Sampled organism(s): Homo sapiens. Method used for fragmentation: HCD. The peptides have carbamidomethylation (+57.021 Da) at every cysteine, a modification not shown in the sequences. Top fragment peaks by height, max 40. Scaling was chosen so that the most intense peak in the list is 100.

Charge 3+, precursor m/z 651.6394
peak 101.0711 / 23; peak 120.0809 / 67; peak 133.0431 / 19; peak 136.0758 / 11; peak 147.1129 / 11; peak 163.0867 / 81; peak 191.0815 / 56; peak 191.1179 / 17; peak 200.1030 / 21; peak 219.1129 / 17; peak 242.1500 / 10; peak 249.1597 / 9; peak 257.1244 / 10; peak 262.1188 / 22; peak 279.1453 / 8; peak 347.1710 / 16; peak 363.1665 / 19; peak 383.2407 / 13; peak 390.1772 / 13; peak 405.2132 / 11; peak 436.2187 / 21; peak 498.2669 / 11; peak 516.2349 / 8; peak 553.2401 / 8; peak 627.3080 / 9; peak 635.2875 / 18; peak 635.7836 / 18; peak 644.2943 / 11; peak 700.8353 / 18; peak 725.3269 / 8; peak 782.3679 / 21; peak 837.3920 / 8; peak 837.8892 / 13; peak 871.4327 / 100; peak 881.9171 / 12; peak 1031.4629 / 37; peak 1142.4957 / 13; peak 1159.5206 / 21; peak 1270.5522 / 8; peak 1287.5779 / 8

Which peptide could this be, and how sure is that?
[Carbamyl]-FAQYLQQCPFEDHVK (99%)

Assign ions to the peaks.
y1 = 147.1129 | y3 = 383.2407 | y4 = 498.2669 | y5 = 627.3080 | y7 = 871.4327 | y7++ = 436.2187 | y8 = 1031.4629 | y8++ = 516.2349 | y9 = 1159.5206 | y10 = 1287.5779 | y10++ = 644.2943 | y11++ = 700.8353 | y12++ = 782.3679 | y14++ = 881.9171 | b1 = 191.0815 | b2 = 262.1188 | b3 = 390.1772 | b4 = 553.2401 | y9-NH3 = 1142.4957 | y10-NH3 = 1270.5522 | y10-H2O++ = 635.2875 | y10-NH3++ = 635.7836 | y13-H2O++ = 837.3920 | y13-NH3++ = 837.8892 | a1 = 163.0867 | int AQ = 200.1030 | int LQ = 242.1500 | int QQ = 257.1244 | int AQY = 363.1665 | int QYL = 405.2132 | int PFEDHV = 725.3269 | Imm-Q = 101.0711 | Imm-F = 120.0809 | Imm-C(cam) = 133.0431 | Imm-Y = 136.0758

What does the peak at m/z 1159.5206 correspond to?
It is y9 at m/z 1159.5206: the last 9 residues (QCPFEDHVK), charge 1+.